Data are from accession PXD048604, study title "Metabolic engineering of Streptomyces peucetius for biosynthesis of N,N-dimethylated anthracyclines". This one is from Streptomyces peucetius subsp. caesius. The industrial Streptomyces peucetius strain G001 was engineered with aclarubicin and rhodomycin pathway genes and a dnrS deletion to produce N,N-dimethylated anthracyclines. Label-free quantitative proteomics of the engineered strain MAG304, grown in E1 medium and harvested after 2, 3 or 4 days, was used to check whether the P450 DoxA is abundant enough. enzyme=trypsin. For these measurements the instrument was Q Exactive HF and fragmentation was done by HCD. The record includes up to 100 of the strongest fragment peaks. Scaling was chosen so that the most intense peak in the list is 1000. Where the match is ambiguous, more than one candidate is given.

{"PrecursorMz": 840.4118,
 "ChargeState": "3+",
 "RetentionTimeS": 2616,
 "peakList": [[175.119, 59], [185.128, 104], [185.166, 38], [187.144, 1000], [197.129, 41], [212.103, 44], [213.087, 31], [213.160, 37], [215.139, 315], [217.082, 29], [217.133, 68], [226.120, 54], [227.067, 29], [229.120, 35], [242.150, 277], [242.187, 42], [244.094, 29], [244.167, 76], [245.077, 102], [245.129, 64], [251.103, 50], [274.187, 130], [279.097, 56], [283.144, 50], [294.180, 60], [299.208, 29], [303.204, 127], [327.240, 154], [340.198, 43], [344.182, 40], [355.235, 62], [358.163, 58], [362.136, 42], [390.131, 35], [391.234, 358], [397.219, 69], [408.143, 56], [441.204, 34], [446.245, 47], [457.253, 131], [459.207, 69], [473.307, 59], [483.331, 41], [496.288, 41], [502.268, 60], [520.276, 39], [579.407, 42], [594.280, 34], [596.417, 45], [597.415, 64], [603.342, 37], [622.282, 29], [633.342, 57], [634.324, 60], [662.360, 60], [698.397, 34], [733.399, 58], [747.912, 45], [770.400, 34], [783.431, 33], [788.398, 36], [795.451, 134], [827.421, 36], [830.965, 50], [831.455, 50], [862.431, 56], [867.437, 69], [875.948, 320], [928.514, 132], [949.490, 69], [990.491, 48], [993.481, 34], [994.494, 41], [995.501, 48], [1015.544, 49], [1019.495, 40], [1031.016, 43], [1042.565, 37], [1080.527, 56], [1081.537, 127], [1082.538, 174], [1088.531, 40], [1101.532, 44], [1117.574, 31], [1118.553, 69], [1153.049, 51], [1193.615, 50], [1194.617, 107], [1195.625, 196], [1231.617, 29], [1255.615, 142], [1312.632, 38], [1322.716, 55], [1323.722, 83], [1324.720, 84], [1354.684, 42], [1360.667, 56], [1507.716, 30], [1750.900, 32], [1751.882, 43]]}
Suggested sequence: TLEDYFPNK(+57.02)VHQQEVNEPFK [85%]
Calculated mass: 2518.2129 Da
Bonds covered: 17 of 19
Protein: Small ribosomal subunit protein uS9 (rpsI, A0ABY6IA84)
Residues: 73-92
Organism: Streptomyces peucetius
Peaks accounted for: 294.18 (y2) | 391.23 (y3) | 520.28 (y4) | 634.32 (y5) | 733.40 (y6) | 862.43 (y7) | 990.49 (y8) | 1118.55 (y9) | 1255.62 (y10) | 1354.68 (y11) | 770.40 (y12 2+) | 827.42 (y13 2+) | 1750.90 (y14) | 875.95 (y14 2+) | 949.49 (y15 2+) | 1031.02 (y16 2+) | 1088.53 (y17 2+) | 1153.05 (y18 2+) | 215.14 (b2) | 344.18 (b3) | 459.21 (b4) | 622.28 (b5) | 502.27 (y4-H2O) | 1101.53 (y9-NH3) | 867.44 (y14-NH3 2+) | 197.13 (b2-H2O) | 441.20 (b4-H2O) | 187.14 (a2) | 594.28 (a5) | 212.10 (int. PN) | 217.08 (int. ED-CO) | 217.13 (int. FP-CO) | 227.07 (int. ED-H2O) | 229.12 (int. EV) | 244.09 (int. NE) | 245.08 (int. ED) | 245.13 (int. FP) | 251.10 (int. DY-CO) | 279.10 (int. DY) | 358.16 (int. LED) | 390.13 (int. EDY-H2O) | 397.22 (int. PNK(+57.02)) | 408.14 (int. EDY) | 496.29 (int. PNK(+57.02)V)